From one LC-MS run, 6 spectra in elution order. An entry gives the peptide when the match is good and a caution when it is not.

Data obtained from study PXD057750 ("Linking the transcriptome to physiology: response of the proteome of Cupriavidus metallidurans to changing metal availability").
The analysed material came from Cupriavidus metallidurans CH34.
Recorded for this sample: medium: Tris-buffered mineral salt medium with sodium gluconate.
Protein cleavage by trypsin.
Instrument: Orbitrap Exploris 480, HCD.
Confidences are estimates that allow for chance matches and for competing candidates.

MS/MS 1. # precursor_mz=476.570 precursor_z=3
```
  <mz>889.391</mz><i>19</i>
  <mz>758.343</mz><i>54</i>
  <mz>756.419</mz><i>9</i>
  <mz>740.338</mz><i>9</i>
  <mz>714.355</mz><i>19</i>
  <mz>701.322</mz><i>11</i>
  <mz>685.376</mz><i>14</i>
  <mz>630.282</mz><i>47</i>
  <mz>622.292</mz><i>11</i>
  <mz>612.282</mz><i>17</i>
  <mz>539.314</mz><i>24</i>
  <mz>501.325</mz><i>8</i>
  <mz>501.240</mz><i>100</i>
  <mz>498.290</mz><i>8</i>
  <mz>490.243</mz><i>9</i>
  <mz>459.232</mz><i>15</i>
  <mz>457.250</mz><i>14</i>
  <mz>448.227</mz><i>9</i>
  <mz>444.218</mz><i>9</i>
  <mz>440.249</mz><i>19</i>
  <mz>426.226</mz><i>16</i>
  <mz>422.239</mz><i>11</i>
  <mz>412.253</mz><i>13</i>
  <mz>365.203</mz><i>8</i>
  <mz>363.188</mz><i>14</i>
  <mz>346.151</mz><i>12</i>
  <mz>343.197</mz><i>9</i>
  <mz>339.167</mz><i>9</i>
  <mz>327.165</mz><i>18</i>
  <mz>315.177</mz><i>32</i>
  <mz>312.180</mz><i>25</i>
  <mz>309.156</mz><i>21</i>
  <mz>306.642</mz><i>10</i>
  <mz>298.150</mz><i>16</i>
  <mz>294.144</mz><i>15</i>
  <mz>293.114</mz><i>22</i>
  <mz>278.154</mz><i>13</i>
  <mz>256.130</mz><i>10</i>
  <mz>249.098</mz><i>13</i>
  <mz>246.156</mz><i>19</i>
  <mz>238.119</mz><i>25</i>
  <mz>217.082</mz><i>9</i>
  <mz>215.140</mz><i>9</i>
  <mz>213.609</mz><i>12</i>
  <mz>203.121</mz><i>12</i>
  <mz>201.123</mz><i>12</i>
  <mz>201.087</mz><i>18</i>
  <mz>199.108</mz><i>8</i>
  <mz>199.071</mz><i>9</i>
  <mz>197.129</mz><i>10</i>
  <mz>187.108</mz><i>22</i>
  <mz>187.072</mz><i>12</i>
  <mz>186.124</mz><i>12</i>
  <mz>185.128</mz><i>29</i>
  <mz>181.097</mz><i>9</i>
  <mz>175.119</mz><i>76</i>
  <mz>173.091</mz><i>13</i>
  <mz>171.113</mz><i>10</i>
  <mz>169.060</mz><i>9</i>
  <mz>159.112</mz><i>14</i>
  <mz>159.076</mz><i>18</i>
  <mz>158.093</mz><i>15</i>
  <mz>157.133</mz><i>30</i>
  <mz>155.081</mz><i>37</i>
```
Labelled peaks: y1 +R (175.12); y2 +H (312.18); y3 +N (426.23); y5 +DA (612.28); y5 2+ (306.64); y6 2+ +L (363.19); b5 (630.28); b6 +A (701.32); y1-NH3 (158.09); a3 (343.20)
First choice: QLEC(cam)VALDANHR picked at isotope +2 [95%]

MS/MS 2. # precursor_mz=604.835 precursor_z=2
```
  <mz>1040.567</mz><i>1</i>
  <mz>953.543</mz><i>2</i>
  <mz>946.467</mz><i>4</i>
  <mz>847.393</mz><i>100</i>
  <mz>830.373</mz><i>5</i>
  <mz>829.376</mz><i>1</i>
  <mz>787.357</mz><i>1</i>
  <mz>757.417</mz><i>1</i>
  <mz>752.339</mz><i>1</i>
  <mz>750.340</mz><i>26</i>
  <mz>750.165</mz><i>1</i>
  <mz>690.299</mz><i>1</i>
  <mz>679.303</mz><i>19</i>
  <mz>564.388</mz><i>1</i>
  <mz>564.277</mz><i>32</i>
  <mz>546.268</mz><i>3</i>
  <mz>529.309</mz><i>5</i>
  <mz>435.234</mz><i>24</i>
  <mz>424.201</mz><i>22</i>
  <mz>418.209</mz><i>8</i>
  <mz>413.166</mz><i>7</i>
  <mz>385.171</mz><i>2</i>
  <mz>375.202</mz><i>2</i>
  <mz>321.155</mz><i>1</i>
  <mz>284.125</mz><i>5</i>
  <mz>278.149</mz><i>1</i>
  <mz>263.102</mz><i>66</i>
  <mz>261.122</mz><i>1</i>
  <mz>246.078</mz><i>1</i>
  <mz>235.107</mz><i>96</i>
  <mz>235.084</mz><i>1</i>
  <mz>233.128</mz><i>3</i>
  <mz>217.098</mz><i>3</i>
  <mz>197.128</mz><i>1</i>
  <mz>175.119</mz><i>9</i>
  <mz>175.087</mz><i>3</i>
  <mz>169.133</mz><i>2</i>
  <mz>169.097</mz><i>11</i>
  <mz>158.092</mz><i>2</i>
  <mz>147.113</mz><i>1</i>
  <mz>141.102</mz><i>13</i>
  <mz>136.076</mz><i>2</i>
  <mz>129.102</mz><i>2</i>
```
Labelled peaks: y1 +R (175.12); y5 (529.31); y7 +LD (757.42); y9 +PV (953.54); y10 +S (1040.57); b2 +PA (169.10); y1-NH3 (158.09); a2 (141.10)
First choice: PASPVLDPVTGR [70%]

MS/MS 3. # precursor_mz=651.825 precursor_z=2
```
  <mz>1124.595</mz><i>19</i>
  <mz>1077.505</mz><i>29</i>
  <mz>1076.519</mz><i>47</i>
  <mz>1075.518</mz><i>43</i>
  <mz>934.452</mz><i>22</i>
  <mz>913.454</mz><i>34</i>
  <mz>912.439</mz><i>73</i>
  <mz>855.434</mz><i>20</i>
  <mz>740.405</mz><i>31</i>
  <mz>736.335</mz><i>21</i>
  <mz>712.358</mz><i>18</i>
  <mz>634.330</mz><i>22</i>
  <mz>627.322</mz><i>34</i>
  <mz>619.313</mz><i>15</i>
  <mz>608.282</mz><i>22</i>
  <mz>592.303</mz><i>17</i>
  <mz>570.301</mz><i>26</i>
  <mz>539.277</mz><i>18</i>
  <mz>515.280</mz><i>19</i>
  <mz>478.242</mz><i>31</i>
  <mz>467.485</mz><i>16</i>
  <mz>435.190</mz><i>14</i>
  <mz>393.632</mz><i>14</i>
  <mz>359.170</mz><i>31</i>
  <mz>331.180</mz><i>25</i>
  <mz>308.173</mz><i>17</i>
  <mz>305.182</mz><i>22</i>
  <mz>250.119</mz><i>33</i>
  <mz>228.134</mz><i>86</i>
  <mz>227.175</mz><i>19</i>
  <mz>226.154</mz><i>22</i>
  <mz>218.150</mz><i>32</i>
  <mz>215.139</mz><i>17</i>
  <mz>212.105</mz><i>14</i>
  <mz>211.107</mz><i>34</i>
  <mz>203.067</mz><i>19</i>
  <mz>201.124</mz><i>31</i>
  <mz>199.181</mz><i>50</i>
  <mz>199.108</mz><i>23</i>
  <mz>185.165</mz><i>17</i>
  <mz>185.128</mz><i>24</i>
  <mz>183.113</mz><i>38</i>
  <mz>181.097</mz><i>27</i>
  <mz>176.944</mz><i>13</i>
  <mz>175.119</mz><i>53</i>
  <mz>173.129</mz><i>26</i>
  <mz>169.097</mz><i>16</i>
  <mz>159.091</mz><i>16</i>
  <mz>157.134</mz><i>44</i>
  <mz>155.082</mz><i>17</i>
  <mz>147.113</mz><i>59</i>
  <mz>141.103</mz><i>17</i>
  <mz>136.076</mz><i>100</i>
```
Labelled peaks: y1 +K (147.11); y3 +TG (305.18); y5 +HQ (570.30); y6 +G (627.32); y7 +L (740.41); y8 +D (855.43); y10 +YG (1075.52); b2 +IN (228.13); b2-NH3 (211.11); int. LGH (308.17); immonium Y (136.08); y10 13C (1076.52)
First choice: INYGDLGHQTGK [99%]

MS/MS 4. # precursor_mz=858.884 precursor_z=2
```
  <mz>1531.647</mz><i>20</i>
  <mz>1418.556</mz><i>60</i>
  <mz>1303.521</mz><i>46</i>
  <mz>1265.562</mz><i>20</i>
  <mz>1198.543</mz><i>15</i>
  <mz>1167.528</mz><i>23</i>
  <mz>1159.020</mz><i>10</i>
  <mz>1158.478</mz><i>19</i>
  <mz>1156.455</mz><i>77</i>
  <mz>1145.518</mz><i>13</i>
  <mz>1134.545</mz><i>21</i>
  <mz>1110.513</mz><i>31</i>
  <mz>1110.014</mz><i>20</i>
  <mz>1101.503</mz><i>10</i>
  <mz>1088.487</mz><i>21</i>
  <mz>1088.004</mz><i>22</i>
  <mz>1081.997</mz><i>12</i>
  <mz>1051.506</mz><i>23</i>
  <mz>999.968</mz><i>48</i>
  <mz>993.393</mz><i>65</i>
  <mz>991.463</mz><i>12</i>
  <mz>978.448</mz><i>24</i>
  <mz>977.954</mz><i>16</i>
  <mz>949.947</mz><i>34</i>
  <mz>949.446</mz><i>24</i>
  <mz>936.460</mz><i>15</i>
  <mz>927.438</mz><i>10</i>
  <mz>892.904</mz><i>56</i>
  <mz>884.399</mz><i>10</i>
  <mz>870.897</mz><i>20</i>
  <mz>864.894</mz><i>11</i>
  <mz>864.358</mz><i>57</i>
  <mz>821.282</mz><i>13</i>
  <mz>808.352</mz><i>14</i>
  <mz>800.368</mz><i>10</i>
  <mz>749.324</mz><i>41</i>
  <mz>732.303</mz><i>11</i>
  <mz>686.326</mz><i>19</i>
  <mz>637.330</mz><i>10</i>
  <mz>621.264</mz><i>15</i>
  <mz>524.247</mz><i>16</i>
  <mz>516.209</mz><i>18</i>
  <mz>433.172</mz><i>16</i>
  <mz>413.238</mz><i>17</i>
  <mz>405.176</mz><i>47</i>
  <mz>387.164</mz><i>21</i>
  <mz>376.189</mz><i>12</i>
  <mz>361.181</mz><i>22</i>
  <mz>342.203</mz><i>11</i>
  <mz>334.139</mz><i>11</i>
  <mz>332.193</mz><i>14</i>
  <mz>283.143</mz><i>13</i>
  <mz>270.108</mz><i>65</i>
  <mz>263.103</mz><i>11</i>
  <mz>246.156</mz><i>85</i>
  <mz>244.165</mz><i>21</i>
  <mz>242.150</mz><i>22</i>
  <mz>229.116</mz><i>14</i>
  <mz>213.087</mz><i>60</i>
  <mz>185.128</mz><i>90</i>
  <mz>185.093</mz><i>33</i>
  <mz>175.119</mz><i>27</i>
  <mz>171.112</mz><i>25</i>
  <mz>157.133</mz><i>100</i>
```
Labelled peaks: y1 +R (175.12); y2 +A (246.16); y3 +D (361.18); y5 +ME (621.26); y6 +Q (749.32); y7 +D (864.36); y8 +E (993.39); y9 +Y (1156.46); y10 +F (1303.52); y11 +D (1418.56); y12 +L (1531.65); b2 +AL (185.13); b4 +LD (413.24); y6-NH3 (732.30); a2 (157.13); int. LD (229.12); int. DF (263.10); int. LLD (342.20); int. LDF (376.19)
First choice: ALLDFYEDQMEDAR picked at isotope +1 [99%]

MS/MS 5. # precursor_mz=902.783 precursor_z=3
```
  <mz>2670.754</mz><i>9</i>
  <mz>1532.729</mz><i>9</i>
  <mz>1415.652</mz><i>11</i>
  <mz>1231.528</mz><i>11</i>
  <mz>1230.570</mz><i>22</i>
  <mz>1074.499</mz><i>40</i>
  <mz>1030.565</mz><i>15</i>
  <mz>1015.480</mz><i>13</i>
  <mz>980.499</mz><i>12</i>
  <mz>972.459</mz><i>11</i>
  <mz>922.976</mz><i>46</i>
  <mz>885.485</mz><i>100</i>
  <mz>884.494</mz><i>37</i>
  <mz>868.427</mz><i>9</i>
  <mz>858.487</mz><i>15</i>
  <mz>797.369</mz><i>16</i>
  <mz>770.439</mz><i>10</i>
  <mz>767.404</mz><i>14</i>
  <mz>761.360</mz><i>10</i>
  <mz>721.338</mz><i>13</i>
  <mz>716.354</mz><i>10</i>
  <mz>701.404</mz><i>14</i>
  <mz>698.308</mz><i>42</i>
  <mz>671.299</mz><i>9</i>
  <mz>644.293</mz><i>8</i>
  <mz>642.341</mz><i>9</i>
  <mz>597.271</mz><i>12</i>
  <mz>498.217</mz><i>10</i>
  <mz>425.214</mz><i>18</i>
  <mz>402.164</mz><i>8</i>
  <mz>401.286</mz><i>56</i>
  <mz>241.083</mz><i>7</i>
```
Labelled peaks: y3 +YSR (425.21); y5 +GD (597.27); y6 +T (698.31); y7 +V (797.37); y9 +NY (1074.50); y11 +GV (1230.57); y13 +GQ (1415.65); b7 (701.40); b10 +VTE (1030.57); y12-NH3 2+ (671.30); b9-NH3 (884.49)
First choice: KMGTGLLVTELM(ox)GQGVNYVTGDYSR picked at isotope +1 [90%]

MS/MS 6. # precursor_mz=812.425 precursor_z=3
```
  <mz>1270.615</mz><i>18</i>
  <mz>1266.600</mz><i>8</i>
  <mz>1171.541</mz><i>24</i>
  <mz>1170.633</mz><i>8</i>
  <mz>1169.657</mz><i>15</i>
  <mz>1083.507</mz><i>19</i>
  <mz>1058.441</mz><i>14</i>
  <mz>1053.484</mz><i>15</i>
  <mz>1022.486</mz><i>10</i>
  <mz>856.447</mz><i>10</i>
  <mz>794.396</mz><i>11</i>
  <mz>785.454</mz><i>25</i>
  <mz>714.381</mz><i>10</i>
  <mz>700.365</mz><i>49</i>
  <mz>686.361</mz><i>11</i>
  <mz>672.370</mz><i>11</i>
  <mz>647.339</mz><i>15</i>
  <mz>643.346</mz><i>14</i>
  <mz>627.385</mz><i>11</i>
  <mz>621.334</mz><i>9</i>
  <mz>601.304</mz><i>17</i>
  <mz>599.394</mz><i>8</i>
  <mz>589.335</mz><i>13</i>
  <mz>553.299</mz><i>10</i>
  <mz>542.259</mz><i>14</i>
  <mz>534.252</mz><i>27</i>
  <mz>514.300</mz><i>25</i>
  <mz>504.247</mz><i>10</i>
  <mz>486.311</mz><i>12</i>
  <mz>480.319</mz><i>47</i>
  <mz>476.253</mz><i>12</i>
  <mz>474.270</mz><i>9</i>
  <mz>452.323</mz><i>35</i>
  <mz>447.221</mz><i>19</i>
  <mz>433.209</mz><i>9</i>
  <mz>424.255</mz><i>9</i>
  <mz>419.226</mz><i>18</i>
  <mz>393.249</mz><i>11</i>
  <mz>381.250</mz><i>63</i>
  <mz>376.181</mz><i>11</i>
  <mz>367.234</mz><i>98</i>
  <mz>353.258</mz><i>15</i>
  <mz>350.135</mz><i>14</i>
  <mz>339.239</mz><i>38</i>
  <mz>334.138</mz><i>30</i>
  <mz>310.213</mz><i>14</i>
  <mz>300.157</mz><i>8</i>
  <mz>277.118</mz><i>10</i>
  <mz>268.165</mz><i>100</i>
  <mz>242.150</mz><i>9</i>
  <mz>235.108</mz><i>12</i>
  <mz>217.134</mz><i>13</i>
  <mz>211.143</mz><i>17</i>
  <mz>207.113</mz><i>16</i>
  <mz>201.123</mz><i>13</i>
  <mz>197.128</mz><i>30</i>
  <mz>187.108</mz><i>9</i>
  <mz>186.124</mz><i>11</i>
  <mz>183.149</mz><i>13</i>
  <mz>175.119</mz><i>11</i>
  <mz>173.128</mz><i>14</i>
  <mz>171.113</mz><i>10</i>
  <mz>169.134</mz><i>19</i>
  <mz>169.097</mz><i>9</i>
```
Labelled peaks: y3 +NDK (376.18); y4 +A (447.22); y5 +S (534.25); y6 +I (647.34); y7 +F (794.40); y9 +NN (1022.49); y11 +PF (1266.60); b2 +IS (201.12); b11 (1169.66); a2 (173.13)
First choice: ISLGIK(cam)QLSGDPFNNFISANDK [35%]